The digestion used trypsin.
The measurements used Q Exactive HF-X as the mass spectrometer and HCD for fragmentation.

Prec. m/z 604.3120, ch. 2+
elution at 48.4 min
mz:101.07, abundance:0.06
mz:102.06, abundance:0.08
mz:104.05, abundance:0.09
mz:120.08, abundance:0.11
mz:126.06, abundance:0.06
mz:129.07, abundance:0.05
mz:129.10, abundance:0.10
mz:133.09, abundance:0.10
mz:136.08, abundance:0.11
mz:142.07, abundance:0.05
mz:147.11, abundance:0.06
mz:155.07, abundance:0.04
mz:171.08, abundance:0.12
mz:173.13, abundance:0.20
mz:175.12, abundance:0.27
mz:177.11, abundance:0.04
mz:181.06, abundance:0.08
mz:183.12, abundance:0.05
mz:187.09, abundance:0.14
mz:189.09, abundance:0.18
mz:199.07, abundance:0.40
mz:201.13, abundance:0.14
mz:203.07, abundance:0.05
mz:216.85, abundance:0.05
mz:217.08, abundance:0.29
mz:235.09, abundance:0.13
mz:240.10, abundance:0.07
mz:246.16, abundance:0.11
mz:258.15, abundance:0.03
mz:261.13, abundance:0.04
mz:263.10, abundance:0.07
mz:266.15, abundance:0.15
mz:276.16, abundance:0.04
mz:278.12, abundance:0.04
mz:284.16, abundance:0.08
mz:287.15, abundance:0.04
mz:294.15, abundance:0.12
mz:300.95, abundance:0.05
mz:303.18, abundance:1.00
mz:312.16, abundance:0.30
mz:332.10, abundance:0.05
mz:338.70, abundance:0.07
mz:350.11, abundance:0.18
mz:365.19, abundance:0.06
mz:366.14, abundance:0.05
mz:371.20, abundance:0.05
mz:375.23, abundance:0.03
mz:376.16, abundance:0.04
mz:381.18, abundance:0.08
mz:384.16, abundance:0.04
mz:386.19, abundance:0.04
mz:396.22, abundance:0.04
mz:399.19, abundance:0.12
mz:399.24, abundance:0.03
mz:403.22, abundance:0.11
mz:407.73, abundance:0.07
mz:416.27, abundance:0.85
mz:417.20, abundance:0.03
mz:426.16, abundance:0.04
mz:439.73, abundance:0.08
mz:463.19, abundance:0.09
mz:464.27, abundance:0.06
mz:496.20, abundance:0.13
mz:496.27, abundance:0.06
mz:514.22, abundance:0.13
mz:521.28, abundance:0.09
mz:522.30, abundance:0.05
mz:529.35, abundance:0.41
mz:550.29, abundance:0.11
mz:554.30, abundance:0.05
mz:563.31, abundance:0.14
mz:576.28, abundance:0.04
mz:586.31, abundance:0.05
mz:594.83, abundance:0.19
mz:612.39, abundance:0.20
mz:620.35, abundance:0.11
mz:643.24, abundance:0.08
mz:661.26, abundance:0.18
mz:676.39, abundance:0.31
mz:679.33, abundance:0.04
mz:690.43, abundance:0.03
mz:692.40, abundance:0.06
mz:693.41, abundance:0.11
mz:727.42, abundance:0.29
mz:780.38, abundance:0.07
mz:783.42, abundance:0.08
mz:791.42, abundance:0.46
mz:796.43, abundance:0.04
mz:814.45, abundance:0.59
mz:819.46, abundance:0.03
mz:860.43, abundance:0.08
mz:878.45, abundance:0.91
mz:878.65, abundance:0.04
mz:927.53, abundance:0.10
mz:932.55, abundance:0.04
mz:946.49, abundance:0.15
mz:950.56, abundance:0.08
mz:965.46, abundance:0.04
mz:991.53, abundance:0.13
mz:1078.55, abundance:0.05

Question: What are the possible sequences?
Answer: ESLSDM[Oxidation]ILGAR - 0.99

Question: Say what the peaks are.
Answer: {"int(GA-CO)": 101.07, "a1": 102.06, "Imm-M": 104.05, "int(GA)": 129.07, "int(SL-CO)": 173.13, "y1": 175.12, "int(SL-H2O)": 183.12, "a2": 189.09, "b2-H2O": 199.07, "int(SL)": 201.13, "int(SD)": 203.07, "b2": 217.08, "y2": 246.16, "y3": 303.18, "b3-H2O": 312.16, "int(SDM[Oxidation]-H2O)": 332.10, "y6^2": 338.70, "int(SDM[Oxidation])": 350.11, "int(DM[Oxidation]I)": 376.16, "y7^2": 396.22, "b4-H2O": 399.19, "y4-NH3": 399.24, "y8-CH4SO^2": 407.73, "y4": 416.27, "b4": 417.20, "y8^2": 439.73, "int(LSDM[Oxidation])": 463.19, "y9-CH4SO^2": 464.27, "y9^2": 496.27, "b5-H2O": 514.22, "y5": 529.35, "y6-CH4SO": 612.39, "b6-H2O": 661.26, "y6": 676.39, "y7-CH4SO": 727.42, "y7": 791.42, "y8-CH4SO": 814.45, "y8": 878.45, "y9-CH4SO": 927.53, "y9": 991.53}

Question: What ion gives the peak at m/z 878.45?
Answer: The peak at m/z 878.45 comes from y8, that is, the last 8 residues (SDMILGAR), charge 1+.

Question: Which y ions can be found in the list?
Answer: y1, y2, y3, y4, y5, y6, y7, y8 and y9.

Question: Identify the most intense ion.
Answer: Peak m/z 303.18 -> y3: the last 3 residues (GAR), charge 1+.

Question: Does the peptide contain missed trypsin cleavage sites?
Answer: Zero.